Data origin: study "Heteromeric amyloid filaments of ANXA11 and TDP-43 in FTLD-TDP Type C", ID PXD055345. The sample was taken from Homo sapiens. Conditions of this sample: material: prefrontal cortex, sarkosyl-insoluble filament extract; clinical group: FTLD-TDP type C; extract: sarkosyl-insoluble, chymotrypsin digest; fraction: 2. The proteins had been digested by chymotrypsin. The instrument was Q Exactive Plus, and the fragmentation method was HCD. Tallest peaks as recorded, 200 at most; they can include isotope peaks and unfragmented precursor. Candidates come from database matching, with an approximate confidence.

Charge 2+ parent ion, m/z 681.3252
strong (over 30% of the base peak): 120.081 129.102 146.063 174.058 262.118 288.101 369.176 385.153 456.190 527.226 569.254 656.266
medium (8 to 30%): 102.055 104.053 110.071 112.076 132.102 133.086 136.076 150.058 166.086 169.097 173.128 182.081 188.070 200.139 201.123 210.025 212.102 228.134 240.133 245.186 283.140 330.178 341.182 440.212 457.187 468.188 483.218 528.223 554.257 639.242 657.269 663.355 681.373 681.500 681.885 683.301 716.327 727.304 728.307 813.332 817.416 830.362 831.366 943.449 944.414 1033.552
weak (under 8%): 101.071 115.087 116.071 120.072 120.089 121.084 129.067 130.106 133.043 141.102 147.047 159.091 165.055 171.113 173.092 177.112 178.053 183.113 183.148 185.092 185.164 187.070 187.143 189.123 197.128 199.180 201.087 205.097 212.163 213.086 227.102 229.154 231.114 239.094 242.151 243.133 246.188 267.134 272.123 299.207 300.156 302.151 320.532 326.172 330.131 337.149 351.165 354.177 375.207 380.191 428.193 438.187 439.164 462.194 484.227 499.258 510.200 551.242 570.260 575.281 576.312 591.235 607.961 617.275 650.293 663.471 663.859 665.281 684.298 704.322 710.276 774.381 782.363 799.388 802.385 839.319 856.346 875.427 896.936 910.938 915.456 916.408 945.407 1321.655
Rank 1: (+42.01)-MNPAAEAEFNIL (very strong)
Monoisotopic mass: 1360.6333 Da
Mass error: +1.9 ppm
Matched intensity: 46%
Bond coverage: 10 of 11
From protein: Nicotinamide phosphoribosyltransferase (NAMPT, P43490)
Residues: 1-12
Precursor neutral mass: 1360.636 Da
Stretches of unproven order: F9-N10
Matched peaks:
- y1, 132.102
- y2, 245.186
- b1, 174.058
- b2, 288.101
- b3, 385.153
- b4, 456.190
- b5, 527.226
- b6, 656.266
- b7, 727.304
- b8, 856.346
- y7-H2O, 817.416
- b4-NH3, 439.164
- b5-NH3, 510.200
- b6-NH3, 639.242
- b7-NH3, 710.276
- b8-NH3, 839.319
- a1, 146.063
- a4, 428.193
- int PAA, 240.133
- int AAE, 272.123
- int NPA, 283.140
- int EAE, 330.131
- int NPAA, 354.177
- int PAAE, 369.176
- int PAAEA, 440.212
- int AEFN, 462.194
- int PAAEAE, 569.254
- imm. E, 102.055
- imm. M, 104.053
- imm. F, 120.081
- imm. F isotope, 121.084
- y2 isotope, 246.188
- int PAAEAE isotope, 570.260
- b6 isotope, 657.269
- b7 isotope, 728.307